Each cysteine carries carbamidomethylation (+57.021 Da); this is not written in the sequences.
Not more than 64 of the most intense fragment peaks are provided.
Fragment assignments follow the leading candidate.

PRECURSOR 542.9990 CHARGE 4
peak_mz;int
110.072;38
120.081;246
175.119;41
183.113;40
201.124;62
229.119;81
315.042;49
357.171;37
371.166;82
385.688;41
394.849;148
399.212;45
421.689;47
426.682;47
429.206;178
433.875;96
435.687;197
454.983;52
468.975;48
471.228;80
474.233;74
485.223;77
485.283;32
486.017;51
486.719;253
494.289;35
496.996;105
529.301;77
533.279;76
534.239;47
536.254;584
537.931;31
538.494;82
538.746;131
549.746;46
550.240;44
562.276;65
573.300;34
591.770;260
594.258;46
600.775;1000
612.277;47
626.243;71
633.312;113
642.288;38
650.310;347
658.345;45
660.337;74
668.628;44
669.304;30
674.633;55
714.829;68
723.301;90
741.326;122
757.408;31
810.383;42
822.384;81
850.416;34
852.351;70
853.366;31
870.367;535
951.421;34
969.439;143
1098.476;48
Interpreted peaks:
175.119	y1
399.212	y3
562.276	y4
633.312	y5
385.688	y6^2
429.206	y7^2
486.719	y8^2
536.254	y9^2
600.775	y10^2
650.310	y11^2
433.875	y11^3
714.829	y12^2
642.288	y16^3
674.633	y17^3
612.277	b5
741.326	b6
371.166	b6^2
870.367	b7
435.687	b7^2
969.439	b8
485.223	b8^2
1098.476	b9
549.746	b9^2
591.770	y10-H2O^2
852.351	b7-H2O
426.682	b7-H2O^2
951.421	b8-H2O
538.494	parent-H2O^4
538.746	parent-NH3^4
201.124	EV-CO internal
229.119	EV internal
594.258	PHTEE internal
723.301	PHTEEE internal
110.072	imm. H
120.081	imm. F
Assignment: FPHTEEEVEVDSHAYSHR
Confidence in the match: 0.99
Lower-ranked matches: none close
Modifications: none | Protein: Plexin domain-containing protein 2 (PLXDC2, Q6UX71) | Position in protein: 47-64 | Taxon: Homo sapiens | Residues whose order the peaks leave open: H3-E5, S16-H17

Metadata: The specimen is from Homo sapiens. Fragmentation was done with HCD.